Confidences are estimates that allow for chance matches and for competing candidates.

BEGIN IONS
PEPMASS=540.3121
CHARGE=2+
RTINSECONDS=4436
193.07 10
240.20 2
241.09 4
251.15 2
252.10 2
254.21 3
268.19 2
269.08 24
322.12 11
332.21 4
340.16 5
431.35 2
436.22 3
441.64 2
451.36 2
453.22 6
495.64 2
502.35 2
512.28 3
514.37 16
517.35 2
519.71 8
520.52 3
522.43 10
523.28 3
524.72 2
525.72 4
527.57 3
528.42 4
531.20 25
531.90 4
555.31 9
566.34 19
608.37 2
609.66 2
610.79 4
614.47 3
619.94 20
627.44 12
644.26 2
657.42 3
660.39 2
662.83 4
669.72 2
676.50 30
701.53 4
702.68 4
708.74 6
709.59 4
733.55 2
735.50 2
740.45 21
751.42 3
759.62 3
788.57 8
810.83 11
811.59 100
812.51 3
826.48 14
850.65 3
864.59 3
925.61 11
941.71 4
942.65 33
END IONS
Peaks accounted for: 241.09 -> a2; 251.15 -> b2-H2O; 254.21 -> y2; 269.08 -> b2; 322.12 -> b3-H2O; 340.16 -> b3; 453.22 -> b4; 514.37 -> y4; 531.20 -> precursor-H2O 2+; 566.34 -> b5; 627.44 -> y5; 740.45 -> y6; 811.59 -> y7; 812.51 -> y7 M+1; 826.48 -> b7; 925.61 -> b8 or y8-NH3; 942.65 -> y8
Suggested sequence: HMALLPYVK[Label:13C(6)15N(2)]
Certainty: 0.99
Modifications: a heavy SILAC label on K9
Chemical formula: C45[13C]6H82N10[15N]2O11S
Monoisotopic mass: 1078.6089 Da
Precursor mass error: +0.7 ppm
Organism: Staphylococcus aureus
Neutral mass: 1078.610 Da

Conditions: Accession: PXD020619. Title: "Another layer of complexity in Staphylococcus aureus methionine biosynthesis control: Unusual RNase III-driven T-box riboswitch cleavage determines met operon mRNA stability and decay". Origin (species): Staphylococcus aureus subsp. aureus str. Newman. Enzyme used for proteolysis: trypsin. The fragments were produced by CID. Expect fragment mass errors of up to 0.5 m/z.